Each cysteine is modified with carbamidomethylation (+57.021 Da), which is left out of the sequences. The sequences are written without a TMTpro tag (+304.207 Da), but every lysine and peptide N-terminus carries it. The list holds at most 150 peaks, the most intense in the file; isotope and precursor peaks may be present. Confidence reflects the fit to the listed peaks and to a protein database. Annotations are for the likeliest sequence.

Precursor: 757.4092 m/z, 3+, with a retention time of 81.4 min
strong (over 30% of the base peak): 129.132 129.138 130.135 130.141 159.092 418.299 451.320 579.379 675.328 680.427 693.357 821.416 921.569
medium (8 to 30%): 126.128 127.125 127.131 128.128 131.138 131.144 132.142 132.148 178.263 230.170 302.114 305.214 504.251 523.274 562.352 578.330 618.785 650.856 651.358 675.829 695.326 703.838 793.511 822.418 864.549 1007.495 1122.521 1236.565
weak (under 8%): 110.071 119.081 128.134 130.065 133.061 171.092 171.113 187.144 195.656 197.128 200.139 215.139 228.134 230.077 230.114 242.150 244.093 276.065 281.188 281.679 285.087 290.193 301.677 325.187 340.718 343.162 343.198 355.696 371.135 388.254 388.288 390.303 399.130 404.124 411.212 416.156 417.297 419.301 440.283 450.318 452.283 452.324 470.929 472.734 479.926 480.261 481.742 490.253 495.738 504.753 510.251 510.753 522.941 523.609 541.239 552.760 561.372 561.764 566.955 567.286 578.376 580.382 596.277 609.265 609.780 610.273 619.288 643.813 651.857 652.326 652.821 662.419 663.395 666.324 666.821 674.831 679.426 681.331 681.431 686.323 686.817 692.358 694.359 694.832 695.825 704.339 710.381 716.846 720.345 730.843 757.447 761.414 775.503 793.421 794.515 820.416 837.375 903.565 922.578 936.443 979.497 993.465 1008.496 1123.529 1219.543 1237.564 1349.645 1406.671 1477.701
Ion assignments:
y_1 +K	451.32
y_2 +Q	579.38
y_2 2+	290.19
y_3 +T	680.43
y_3 2+	340.72
y_4 +L	793.51
y_5 +A	864.55
y_6 +G	921.57
b_1 +I	418.30
b_2 +C	578.33
b_3 +D	693.36
b_4 +Q	821.42
b_5 +W	1007.50
b_6 +D	1122.52
b_7 +N	1236.57
b_8 +L	1349.65
b_9 +G	1406.67
b_10 +A	1477.70
y_2-H2O	561.37
y_2-NH3	562.35
y_2-NH3 2+	281.68
y_3-H2O	662.42
y_3-NH3	663.40
y_4-H2O	775.50
y_4-H2O 2+	388.25
y_6-H2O	903.57
y_6-H2O 2+	452.28
b_7-NH3	1219.54
a_1	390.30
a_4	793.42
a_5	979.50
LG internal	171.11
LT-CO internal	187.14
LT-H2O internal	197.13
NL-CO internal	200.14
LT internal	215.14
NL internal	228.13
DN internal	230.08
TQ internal	230.11
LGA internal	242.15
DQ internal	244.09
CD internal	276.07
WD internal	302.11
LTQ-H2O internal	325.19
DNL internal	343.16
LTQ internal	343.20
CDQ internal	404.12
WDN internal	416.16
imm(W)	159.09
intact tag	305.21
reporter ion	126.13
reporter ion	127.13
reporter ion	127.13
reporter ion	128.13
reporter ion	128.13
reporter ion	129.13
reporter ion	129.14
reporter ion	130.14
reporter ion	130.14
reporter ion	131.14
reporter ion	131.14
reporter ion	132.14
reporter ion	132.15
b_1 13C	419.30
y_1 13C	452.32
y_2 13C	580.38
y_3 13C	681.43
b_3 13C	694.36
y_4 13C	794.52
b_4 13C	822.42
y_6 13C	922.58
b_5 13C	1008.50
b_6 13C	1123.53
b_7 13C	1237.56
Rank 1: ICDQWDNLGALTQK
Chance of being right: 0.99
Modified residues: only the fixed ones
Elemental formula: C87[13C]14H162N22[15N]4O30S
Intensity explained: 73%
Backbone bonds with an ion: 13 of 13
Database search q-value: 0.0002
Protein's organism: Mus musculus

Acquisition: The sample derives from Mus musculus. Sample conditions: material: heart. Protease used: trypsin. The instrument in this experiment was Orbitrap Fusion Lumos; ions were fragmented by HCD.